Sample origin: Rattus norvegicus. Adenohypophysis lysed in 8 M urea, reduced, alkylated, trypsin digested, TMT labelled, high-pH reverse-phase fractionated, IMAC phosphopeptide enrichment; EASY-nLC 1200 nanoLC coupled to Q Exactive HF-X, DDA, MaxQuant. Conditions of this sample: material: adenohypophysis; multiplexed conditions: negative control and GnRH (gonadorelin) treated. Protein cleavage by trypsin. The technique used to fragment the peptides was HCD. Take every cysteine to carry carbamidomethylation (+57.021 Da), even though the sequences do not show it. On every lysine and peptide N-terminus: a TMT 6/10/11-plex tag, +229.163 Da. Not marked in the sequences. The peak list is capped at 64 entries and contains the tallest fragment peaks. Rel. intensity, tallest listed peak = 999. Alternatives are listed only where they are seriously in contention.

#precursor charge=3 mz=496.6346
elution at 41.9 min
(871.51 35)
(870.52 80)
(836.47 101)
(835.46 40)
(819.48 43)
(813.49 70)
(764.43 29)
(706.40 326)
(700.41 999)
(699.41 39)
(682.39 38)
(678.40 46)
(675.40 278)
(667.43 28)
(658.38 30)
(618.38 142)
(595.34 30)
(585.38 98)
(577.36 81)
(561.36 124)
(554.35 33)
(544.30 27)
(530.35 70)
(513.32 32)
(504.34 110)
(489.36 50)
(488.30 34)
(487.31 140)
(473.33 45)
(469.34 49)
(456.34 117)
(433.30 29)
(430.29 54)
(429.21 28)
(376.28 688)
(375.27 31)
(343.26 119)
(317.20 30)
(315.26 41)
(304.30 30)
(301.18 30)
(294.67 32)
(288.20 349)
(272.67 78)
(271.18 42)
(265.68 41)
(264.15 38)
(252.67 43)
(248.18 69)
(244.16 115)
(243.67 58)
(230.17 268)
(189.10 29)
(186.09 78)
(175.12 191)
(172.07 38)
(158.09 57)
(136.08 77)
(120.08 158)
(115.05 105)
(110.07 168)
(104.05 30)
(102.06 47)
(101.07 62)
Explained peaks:
700.41,b4
376.28,y1
675.40,y5
230.17,intact tag
618.38,y4
487.31,y2-NH3
561.36,y3
343.26,b1
456.34,b2
244.16,y2-NH3 2+
504.34,y2
115.05,GG internal
585.38,b3
870.52,b6
186.09,GQ internal
272.67,y3-NH3 2+
813.49,b5
101.07,imm(Q)
158.09,GQ-CO internal
102.06,imm(E)
252.67,y2 2+
315.26,a1
172.07,GGG internal
682.39,b4-H2O
301.18,y4-NH3 2+
658.38,y5-NH3
Best candidate: ILEDIGGGQK
Confidence in the match: confident
Other candidates: none in contention
Formula: C60[13C]8H116N14[15N]2O20
Precursor mass error: +3.9 ppm
Share of listed intensity explained: 60%
Bonds covered: 9 of 9
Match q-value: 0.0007
Cleavage: one end was not made by the enzyme
Residues whose order the peaks leave open: none